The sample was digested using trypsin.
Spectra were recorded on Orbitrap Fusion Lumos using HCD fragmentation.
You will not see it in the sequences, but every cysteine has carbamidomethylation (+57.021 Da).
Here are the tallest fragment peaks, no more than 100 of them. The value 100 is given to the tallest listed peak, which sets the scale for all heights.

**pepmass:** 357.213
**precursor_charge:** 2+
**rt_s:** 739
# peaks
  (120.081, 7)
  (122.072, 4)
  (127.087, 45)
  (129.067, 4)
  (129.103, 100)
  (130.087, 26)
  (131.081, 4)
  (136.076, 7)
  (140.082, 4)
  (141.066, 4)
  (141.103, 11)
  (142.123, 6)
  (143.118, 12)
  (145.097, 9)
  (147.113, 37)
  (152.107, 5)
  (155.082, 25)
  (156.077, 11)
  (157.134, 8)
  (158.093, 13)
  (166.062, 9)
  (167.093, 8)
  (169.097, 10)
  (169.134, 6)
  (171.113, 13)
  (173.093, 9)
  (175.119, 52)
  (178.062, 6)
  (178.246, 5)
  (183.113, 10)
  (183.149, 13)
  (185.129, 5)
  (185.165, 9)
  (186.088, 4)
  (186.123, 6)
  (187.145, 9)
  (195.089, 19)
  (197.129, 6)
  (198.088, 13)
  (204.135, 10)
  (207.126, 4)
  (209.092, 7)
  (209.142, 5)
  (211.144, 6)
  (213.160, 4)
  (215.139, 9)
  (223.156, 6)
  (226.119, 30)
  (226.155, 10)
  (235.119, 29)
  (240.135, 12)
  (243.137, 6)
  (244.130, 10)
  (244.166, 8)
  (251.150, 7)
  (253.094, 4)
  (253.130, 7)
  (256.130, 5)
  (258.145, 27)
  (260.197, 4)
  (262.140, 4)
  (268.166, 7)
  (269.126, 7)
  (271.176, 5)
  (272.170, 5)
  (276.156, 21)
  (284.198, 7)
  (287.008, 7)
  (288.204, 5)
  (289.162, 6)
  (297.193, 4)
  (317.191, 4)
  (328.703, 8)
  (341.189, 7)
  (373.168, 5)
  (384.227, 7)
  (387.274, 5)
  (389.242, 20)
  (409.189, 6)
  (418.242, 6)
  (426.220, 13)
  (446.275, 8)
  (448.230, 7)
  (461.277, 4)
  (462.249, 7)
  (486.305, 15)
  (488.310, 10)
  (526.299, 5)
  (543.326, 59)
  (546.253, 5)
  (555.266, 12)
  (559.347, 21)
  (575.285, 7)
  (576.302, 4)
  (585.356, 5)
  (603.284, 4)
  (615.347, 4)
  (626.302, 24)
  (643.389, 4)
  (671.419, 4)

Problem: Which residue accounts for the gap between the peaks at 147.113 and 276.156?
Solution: The distance between the peaks is 129.043, which fits the residue mass of glutamate (E), 129.043.

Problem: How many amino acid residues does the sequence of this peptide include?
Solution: 7 residues.

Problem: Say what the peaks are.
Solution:
y1 +K	147.113
y2 +E	276.156
y3 +I	389.242
y4 +V	488.310
y5 +A	559.347
y6^2+ +P	328.703
b2 +GP	155.082
b3 +A	226.119
y1-H2O	129.103
y1-NH3	130.087
y2-H2O	258.145
a2	127.087
int PAV	268.166
int AVI	284.198

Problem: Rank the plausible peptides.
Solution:
1. GPAVIEK (99%)

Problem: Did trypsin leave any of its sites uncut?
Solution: Zero.

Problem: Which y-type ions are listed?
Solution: y1, y2, y3, y4, y5 and y6.

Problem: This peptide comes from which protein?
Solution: Glycerol 2-dehydrogenase (NAD+) (Moth_0464, Q2RL94), residues 14 to 20; it is shared, with other genes numbering 1.

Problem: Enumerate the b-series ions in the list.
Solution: b2 and b3.